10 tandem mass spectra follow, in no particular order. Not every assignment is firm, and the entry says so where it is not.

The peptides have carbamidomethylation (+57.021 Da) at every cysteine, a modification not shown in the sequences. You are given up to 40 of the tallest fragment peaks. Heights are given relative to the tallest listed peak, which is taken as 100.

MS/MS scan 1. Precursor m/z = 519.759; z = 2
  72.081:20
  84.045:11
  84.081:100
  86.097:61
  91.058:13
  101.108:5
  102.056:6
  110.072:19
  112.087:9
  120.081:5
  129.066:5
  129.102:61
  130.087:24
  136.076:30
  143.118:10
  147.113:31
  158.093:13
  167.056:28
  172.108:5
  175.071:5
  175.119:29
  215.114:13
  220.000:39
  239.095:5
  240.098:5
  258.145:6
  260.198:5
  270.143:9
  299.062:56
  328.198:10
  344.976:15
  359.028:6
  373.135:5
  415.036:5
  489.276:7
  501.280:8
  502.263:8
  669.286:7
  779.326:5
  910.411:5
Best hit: KDDEQYIK
Certainty: highly likely, 90%
Explained peaks: 84.045 immonium E-18 | 84.081 immonium K-17 | 86.097 immonium L/I | 101.108 a1 | 102.056 immonium E | 129.102 y1-18 | 130.087 y1-17 | 136.076 immonium Y | 147.113 y1 | 260.198 y2 | 373.135 internal-DEQ | 779.326 b6 | 910.411 y7

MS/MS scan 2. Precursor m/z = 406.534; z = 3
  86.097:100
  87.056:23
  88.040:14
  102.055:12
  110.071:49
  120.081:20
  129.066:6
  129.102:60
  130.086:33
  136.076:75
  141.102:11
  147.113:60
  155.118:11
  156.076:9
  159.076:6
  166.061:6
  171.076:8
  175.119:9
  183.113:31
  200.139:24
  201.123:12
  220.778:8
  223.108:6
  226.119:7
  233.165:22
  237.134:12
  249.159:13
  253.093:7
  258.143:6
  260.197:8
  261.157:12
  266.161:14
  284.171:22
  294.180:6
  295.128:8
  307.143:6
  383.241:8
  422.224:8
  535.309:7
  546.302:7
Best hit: NLTDNNYVHK
Certainty: highly likely, 90%
Explained peaks: 86.097 immonium L/I | 87.056 a1 | 88.040 immonium D | 110.071 immonium H | 129.102 y1-18 | 130.086 y1-17 | 136.076 immonium Y | 147.113 y1 | 200.139 a2 | 237.134 internal-VH | 266.161 y2-18 | 284.171 y2 | 383.241 y3 | 546.302 y4

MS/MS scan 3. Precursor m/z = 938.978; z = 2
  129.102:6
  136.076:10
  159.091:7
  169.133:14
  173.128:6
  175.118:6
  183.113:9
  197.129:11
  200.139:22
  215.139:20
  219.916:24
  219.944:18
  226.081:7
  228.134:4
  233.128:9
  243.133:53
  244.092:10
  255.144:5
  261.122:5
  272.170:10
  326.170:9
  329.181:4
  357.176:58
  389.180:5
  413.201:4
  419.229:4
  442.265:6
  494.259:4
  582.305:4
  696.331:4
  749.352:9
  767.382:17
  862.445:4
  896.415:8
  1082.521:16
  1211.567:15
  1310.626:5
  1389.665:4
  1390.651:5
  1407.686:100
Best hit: LENIPVESVEANFYPR
Certainty: almost certain, 99%
Explained peaks: 136.076 immonium Y | 169.133 internal-PV-28 | 175.118 y1 | 197.129 internal-PV | 200.139 internal-NI-28 | 215.139 a2 | 226.081 internal-EN-18 | 228.134 internal-NI | 233.128 internal-YP-28 | 243.133 b2 | 244.092 internal-EN | 255.144 y2-17 | 261.122 internal-YP | 272.170 y2 | 326.170 internal-PVE | 329.181 a3 | 357.176 b3 | 413.201 internal-PVES | 582.305 y4 | 767.382 y6 | 1082.521 y9 | 1211.567 y10 | 1310.626 y11 | 1389.665 y12-18 | 1390.651 y12-17 | 1407.686 y12

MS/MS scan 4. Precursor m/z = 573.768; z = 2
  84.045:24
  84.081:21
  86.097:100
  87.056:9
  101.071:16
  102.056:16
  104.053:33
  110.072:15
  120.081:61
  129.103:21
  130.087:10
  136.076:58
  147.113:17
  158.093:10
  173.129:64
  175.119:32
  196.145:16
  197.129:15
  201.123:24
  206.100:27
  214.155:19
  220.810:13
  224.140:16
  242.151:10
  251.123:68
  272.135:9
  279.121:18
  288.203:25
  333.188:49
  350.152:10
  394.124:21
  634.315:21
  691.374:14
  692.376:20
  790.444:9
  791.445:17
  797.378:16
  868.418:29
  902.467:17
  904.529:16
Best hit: MFAYSVDGTR
Certainty: almost certain, 99%
Explained peaks: 104.053 immonium M | 120.081 immonium F | 136.076 immonium Y | 158.093 y1-17 | 175.119 y1 | 251.123 a2 | 333.188 y3 | 350.152 b3 | 634.315 y6 | 797.378 y7 | 868.418 y8

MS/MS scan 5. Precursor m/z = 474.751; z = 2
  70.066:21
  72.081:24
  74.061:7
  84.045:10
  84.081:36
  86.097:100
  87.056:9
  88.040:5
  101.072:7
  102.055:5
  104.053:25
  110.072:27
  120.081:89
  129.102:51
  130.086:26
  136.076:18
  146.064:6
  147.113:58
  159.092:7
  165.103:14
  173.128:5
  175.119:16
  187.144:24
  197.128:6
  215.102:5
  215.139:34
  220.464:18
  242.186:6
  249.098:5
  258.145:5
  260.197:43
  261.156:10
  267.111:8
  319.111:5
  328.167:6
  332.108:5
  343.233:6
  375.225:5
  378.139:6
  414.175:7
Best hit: FQEHFIK
Certainty: about even, 40%
Other candidates: TITEEDIK [less likely, 15%]; another sequence or form [about even, 45%]
More than one peptide fits the precursor and some of the fragments.
Explained peaks (first sequence): 84.045 immonium E-18 | 84.081 immonium K-17 | 86.097 immonium L/I | 101.072 immonium Q | 102.055 immonium E | 110.072 immonium H | 120.081 immonium F | 129.102 y1-18 | 130.086 y1-17 | 147.113 y1 | 242.186 y2-18 | 249.098 internal-EH-18 | 260.197 y2 | 267.111 internal-EH | 414.175 internal-EHF

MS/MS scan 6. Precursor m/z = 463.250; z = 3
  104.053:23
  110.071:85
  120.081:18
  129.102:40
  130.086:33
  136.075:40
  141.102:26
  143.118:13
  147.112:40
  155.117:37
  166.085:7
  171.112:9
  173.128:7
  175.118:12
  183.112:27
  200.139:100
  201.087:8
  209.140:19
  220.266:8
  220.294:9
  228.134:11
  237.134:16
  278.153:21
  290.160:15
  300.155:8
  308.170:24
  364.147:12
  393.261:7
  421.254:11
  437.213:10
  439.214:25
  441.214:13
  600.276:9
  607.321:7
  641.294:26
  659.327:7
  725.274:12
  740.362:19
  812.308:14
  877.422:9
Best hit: NILGIHVAEYMK
Certainty: almost certain, 99%
Explained peaks: 104.053 immonium M | 110.071 immonium H | 129.102 y1-18 | 130.086 y1-17 | 136.075 immonium Y | 143.118 internal-LG-28 | 147.112 y1 | 171.112 internal-LG | 200.139 a2 | 201.087 internal-AE | 209.140 internal-HV-28 | 228.134 b2 | 237.134 internal-HV | 278.153 y2 | 300.155 internal-VAE | 308.170 internal-GIH | 364.147 internal-AEY | 421.254 internal-LGIH | 437.213 internal-HVAE | 439.214 y7^2 | 441.214 y3 | 641.294 y5 | 740.362 y6 | 877.422 y7

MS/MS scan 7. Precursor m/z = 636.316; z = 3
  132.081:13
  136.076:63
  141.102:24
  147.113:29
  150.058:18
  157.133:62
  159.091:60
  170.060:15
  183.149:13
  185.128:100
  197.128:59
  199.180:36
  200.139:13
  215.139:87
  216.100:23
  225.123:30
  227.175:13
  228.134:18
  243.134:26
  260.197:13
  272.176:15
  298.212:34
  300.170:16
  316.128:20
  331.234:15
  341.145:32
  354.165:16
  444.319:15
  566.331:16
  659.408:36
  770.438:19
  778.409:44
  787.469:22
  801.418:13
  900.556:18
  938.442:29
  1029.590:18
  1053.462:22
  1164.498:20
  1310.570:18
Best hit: IALIWEQDCPDQYKK
Certainty: almost certain, 99%
Explained peaks: 136.076 immonium Y | 147.113 y1 | 157.133 a2 | 159.091 immonium W | 185.128 b2 | 199.180 internal-LI-28 | 227.175 internal-LI | 272.176 internal-IW-28 | 298.212 b3 | 300.170 internal-IW | 316.128 internal-WE | 341.145 internal-PDQ | 566.331 y4 | 778.409 y6 | 938.442 y7 | 1053.462 y8 | 1164.498 y9-17 | 1310.570 y10

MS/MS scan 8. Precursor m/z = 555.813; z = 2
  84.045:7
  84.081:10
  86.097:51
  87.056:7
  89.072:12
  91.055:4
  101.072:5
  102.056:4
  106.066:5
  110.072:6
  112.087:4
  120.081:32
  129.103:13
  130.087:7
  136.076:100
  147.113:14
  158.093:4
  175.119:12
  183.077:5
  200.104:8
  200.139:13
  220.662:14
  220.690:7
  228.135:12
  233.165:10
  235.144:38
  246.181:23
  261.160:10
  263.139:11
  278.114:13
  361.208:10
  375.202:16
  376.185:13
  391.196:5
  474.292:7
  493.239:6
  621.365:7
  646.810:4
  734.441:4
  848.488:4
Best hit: VYNLFIDVK
Certainty: almost certain, 99%
Explained peaks: 84.081 immonium K-17 | 86.097 immonium L/I | 87.056 immonium N | 120.081 immonium F | 129.103 y1-18 | 130.087 y1-17 | 136.076 immonium Y | 147.113 y1 | 200.139 internal-NL-28 | 228.135 internal-NL | 233.165 internal-LF-28 | 235.144 a2 | 246.181 y2 | 261.160 internal-LF | 263.139 b2 | 278.114 internal-YN | 361.208 y3 | 375.202 internal-NLF | 376.185 internal-FID | 391.196 internal-YNL | 474.292 y4 | 621.365 y5 | 734.441 y6 | 848.488 y7

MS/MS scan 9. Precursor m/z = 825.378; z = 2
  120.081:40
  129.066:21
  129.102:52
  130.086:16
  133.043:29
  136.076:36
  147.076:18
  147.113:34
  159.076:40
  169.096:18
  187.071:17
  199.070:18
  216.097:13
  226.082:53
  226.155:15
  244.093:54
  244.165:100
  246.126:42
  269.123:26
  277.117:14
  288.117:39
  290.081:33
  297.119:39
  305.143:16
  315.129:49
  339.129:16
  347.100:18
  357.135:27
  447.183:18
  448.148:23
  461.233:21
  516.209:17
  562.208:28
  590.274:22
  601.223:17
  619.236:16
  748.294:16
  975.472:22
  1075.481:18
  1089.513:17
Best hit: TGECINGPSFDDIPK
Certainty: almost certain, 99%
Explained peaks: 120.081 immonium F | 129.102 y1-18 | 130.086 y1-17 | 133.043 immonium C(cam) | 147.113 y1 | 159.076 b2 | 226.155 y2-18 | 244.165 y2 | 269.123 internal-NGP | 288.117 b3 | 347.100 internal-GEC | 447.183 internal-PSFD | 448.148 b4 | 562.208 internal-PSFDD | 975.472 y9 | 1089.513 y10

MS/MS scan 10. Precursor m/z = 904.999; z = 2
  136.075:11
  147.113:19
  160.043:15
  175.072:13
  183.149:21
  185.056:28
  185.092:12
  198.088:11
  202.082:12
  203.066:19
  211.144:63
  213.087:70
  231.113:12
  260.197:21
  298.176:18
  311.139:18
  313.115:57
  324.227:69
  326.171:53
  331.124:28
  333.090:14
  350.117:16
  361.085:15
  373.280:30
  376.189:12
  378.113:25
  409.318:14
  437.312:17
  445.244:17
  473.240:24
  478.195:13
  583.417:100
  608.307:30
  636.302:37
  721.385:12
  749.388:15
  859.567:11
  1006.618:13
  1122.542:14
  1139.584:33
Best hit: DSQFPDIFYIPIIIK
Certainty: almost certain, 99%
Explained peaks: 136.075 immonium Y | 147.113 y1 | 175.072 a2 | 185.056 b2-18 | 203.066 b2 | 260.197 y2 | 313.115 b3-18 | 324.227 internal-IPI | 326.171 internal-PDI | 331.124 b3 | 373.280 y3 | 376.189 internal-DIF | 437.312 internal-IPII | 473.240 internal-FPDI | 478.195 b4 | 583.417 y5 | 636.302 internal-PDIFY | 749.388 internal-PDIFYI | 859.567 y7

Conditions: The sample analysed here came from Plasmodium falciparum 3D7. Sample conditions: genotype: episomal PfRbx1-myc expression; treatment: Myc-Trap immunoprecipitation; extract: anti-Myc immunoprecipitate eluate. The digestion used trypsin. The measurements used Q Exactive HF as the mass spectrometer and HCD for fragmentation.